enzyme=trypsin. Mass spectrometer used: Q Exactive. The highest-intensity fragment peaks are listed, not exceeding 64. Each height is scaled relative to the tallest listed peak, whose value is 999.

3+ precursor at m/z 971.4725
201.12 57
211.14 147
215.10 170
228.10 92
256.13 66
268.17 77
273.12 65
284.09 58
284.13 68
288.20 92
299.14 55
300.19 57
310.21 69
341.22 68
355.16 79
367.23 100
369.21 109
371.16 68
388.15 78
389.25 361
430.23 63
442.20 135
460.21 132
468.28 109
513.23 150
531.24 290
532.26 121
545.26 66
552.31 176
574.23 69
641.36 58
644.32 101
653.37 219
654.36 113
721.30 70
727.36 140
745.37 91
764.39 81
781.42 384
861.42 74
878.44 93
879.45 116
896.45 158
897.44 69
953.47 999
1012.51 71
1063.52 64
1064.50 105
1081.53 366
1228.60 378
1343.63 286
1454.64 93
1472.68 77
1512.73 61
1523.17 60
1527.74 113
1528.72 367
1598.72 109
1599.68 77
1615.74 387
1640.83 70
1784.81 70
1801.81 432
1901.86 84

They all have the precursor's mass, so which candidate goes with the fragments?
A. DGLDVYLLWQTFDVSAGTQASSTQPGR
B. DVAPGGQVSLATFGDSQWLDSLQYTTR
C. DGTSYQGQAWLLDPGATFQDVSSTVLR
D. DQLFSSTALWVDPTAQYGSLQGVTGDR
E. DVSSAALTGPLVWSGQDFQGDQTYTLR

Best fit: E
Matches among the b and y ions: 0 for A, 2 for B, 1 for C, 0 for D and 18 for E.

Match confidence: very strong, 99%
Ions assigned: 211.14 = int(PL) | 215.10 = b2 | 256.13 = int(TGP) | 268.17 = int(GPL) | 273.12 = int(SGQ) | 284.13 = b3-H2O | 288.20 = y2 | 310.21 = int(PLV) | 367.23 = int(GPLV) | 369.21 = int(LTGP) | 371.16 = b4-H2O | 388.15 = int(SGQD) | 389.25 = y3 | 442.20 = b5-H2O | 460.21 = b5 | 513.23 = b6-H2O | 531.24 = b6 | 532.26 = y9-H2O++ | 552.31 = y4 | 644.32 = b7 | 653.37 = y5 | 727.36 = b8-H2O | 745.37 = b8 | 764.39 = y6-NH3 | 781.42 = y6 | 878.44 = y7-H2O | 896.45 = y7 | 953.47 = y8 | 1063.52 = y9-H2O | 1064.50 = y9-NH3 | 1081.53 = y9 | 1228.60 = y10 | 1343.63 = y11 | 1454.64 = y12-NH3 | 1528.72 = y13 | 1598.72 = y14-NH3 | 1615.74 = y14 | 1784.81 = y15-NH3 | 1801.81 = y15